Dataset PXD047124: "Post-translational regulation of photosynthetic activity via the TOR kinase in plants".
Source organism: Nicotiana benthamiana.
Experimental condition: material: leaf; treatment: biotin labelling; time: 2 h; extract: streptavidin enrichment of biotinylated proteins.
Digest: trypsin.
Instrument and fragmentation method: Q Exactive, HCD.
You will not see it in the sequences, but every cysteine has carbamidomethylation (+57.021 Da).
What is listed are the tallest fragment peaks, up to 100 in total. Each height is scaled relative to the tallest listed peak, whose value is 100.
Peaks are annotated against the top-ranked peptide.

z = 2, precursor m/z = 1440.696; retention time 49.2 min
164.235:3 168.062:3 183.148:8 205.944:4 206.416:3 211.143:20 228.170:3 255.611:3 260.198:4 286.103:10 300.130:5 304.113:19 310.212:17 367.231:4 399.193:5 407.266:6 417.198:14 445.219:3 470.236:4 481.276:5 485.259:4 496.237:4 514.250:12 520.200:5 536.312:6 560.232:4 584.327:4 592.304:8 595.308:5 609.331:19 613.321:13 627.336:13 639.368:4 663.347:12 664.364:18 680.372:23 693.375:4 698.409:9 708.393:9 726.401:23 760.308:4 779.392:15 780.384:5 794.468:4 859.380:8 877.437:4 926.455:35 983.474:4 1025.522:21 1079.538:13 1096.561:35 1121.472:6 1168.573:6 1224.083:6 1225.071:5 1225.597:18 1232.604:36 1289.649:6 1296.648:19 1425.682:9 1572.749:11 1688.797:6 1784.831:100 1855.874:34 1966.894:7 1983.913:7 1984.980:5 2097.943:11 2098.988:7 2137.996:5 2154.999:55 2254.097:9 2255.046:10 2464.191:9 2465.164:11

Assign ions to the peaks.
260.20 = y2; 407.27 = y3; 536.31 = y4; 664.36 = y5; 779.39 = y6; 926.46 = y7; 1225.60 = y10; 1296.65 = y11; 1425.68 = y12; 1572.75 = y13; 1983.91 = y17; 2097.94 = y18; 2155.00 = y19; 2254.10 = y20; 2464.19 = y22; 1232.60 = y22^2; 304.11 = b3; 417.20 = b4; 514.25 = b5; 627.34 = b6; 726.40 = b7; 1025.52 = b10; 1096.56 = b11; 1784.83 = b17; 1855.87 = b18; 1966.89 = y17-NH3; 983.47 = y17-H2O^2; 2138.00 = y19-NH3; 1224.08 = y22-NH3^2; 286.10 = b3-H2O; 399.19 = b4-H2O; 496.24 = b5-H2O; 609.33 = b6-H2O; 708.39 = b7-H2O; 1079.54 = b11-NH3; 698.41 = a7; 183.15 = internal-LP-CO; 211.14 = internal-LP; 300.13 = internal-GNQ; 310.21 = internal-PLV; 367.23 = internal-PLVG; 481.28 = internal-PLVGN; 520.20 = internal-FDQE; 560.23 = internal-PDFEA

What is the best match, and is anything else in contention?
SSELPLVGNQAPDFEAEAVFDQEFIK
Reliability: confident
Other contenders: none close

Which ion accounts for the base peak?
It is b17 at m/z 1784.831: the first 17 residues (SSELPLVGNQAPDFEAE), charge 1+.